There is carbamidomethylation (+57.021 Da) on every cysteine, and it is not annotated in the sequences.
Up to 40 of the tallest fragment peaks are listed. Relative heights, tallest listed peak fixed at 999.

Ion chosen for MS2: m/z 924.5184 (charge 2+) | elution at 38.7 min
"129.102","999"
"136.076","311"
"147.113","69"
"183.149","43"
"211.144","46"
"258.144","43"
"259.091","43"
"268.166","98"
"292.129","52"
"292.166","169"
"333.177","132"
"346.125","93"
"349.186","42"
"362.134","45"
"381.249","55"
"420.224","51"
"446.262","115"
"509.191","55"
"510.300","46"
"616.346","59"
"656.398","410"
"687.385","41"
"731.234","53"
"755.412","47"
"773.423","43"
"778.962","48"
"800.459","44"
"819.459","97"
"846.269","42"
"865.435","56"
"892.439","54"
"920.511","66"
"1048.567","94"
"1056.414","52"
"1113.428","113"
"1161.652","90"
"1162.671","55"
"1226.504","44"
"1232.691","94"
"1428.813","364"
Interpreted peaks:
m/z 147.113: y1 +K
m/z 333.177: y3 +GE
m/z 446.262: y4 +L
m/z 656.398: y6 +PI
m/z 819.459: y7 +Y
m/z 920.511: y8 +T
m/z 1048.567: y9 +Q
m/z 1161.652: y10 +I
m/z 1232.691: y11 +A
m/z 1428.813: y13 +PV
m/z 778.962: y14^2 +K
m/z 292.129: b3 +AGY
m/z 420.224: b4 +K
m/z 616.346: b6 +PV
m/z 687.385: b7 +A
m/z 800.459: b8 +I
m/z 129.102: y1-H2O
m/z 258.144: y2-H2O
m/z 183.149: internal-PI-CO
m/z 211.144: internal-PI
m/z 268.166: internal-PVA
m/z 292.166: internal-YK
m/z 349.186: internal-GYK
m/z 381.249: internal-PVAI
m/z 136.076: Y immonium
Peptide call: AGYKPVAIQTYPILGEK (high)
Formula: C87H138N20O24
Precursor error: +1.6 ppm
Intensity explained: 81%
Observed mass: 1847.022 Da

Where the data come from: Sample details: run type: standard. How were the ions fragmented? By HCD. Origin: chemical peptide synthesis.